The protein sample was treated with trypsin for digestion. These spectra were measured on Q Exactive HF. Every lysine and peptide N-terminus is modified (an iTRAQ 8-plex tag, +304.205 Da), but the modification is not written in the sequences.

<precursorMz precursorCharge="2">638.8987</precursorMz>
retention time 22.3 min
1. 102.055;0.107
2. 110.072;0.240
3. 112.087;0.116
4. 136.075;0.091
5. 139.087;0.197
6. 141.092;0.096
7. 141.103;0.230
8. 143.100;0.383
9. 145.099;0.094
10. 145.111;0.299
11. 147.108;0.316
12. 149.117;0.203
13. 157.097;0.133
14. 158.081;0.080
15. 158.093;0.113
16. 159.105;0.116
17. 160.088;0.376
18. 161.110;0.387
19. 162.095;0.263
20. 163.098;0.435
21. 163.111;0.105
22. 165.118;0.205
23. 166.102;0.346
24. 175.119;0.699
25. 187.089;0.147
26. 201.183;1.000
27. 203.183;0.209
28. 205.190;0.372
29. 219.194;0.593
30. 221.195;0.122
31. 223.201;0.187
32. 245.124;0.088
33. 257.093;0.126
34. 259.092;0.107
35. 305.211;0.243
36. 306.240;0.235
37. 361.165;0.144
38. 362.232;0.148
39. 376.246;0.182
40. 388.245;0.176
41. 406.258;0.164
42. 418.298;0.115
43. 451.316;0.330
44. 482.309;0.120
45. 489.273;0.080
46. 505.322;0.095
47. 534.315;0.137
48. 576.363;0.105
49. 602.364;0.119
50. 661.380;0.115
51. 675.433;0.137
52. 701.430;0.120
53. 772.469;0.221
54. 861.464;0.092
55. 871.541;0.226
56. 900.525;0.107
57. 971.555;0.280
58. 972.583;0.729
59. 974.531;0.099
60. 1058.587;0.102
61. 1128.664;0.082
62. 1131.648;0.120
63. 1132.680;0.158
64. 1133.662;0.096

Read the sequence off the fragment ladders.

The precursor is at m/z 638.8987, its charge is 2+, and its neutral mass is 1275.783 Da.

y-ion ladder, read starting at the C-terminus, from H2O plus a proton (19.018):
y1 175.119: +156.101 = R
y ion 489.273: +314.154 = perhaps Q + W (order unknown)
y ion 602.364: +113.091 = L/I
y ion 701.430: +99.066 = V
y ion 772.469: +71.039 = A
y ion 871.541: +99.072 = V
From the last y ion to the intact peptide (MH+): 405.25 = T with the terminal +304.21

In the b series, reading runs from the N-terminus and begins at a proton (1.007):
b1 406.258: +405.251 = T with the terminal +304.21
b2 505.322: +99.064 = V
b3 576.363: +71.041 = A
b4 675.433: +99.070 = V

These steps get as far as TVAVL[314.154]R, leaving the gaps open. L stands for leucine or isoleucine, which have the same mass.

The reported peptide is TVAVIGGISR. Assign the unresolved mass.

314.154 = GGIS (calculated 314.159)
The whole peptide comes to 1275.782 Da, against 1275.783 measured.

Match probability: 99%
Identified fragments: 112.087 [Imm-R-17], 158.093 [y1-17], 175.119 [y1], 245.124 [y2-17], 305.211 [intact tag], 406.258 [b1], 489.273 [y5], 505.322 [b2], 576.363 [b3], 602.364 [y6], 675.433 [b4], 701.430 [y7], 772.469 [y8], 871.541 [y9]